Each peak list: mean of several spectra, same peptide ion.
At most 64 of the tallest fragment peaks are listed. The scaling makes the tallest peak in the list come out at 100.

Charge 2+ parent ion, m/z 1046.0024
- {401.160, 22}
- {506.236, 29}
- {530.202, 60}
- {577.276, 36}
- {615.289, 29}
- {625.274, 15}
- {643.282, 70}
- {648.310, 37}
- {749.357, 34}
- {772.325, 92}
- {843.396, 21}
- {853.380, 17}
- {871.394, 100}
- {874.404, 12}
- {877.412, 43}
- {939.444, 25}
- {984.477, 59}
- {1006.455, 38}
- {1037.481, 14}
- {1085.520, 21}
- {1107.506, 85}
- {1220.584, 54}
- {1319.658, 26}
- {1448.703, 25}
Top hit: DVGEEIEVITEQTAAEETK
Match probability: 99%
Mods: none | Calculated mass: 2089.9903 Da | Cleavages seen: 12 of 18 | Order not shown by the fragments: D1-E4, E16-K19
Peak assignments: 401.160: b(4); 506.236: y(4); 530.202: b(5); 577.276: y(5); 615.289: a(6); 625.274: b(6)-H2O; 643.282: b(6); 648.310: y(6); 749.357: y(7); 772.325: b(7); 843.396: a(8); 853.380: b(8)-H2O; 871.394: b(8); 877.412: y(8); 984.477: b(9); 1006.455: y(9); 1037.481: precursor-NH3(2+); 1085.520: b(10); 1107.506: y(10); 1220.584: y(11); 1319.658: y(12); 1448.703: y(13)

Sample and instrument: Biological source: Zea mays. Fragmentation was carried out by CID.